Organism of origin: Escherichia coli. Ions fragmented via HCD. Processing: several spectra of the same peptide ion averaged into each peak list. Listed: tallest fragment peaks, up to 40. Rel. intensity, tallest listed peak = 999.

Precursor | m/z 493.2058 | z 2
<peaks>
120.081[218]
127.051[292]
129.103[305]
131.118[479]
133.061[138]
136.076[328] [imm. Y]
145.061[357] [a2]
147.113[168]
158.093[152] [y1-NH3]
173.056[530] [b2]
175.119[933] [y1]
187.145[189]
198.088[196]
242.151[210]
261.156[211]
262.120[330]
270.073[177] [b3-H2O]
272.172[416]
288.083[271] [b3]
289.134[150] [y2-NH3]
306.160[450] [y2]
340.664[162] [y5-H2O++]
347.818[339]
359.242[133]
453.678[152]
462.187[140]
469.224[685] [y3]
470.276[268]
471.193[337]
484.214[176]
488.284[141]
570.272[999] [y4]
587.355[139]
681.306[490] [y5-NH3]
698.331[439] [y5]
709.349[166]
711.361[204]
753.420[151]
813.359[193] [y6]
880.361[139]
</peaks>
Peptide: DGDQTYMR
Estimated confidence: near certain
Calculated mass: 984.3971 Da; Explained intensity: 53%; Bond coverage: 6 of 7; Organism: Escherichia coli; Residues the ladder does not order: D1-G2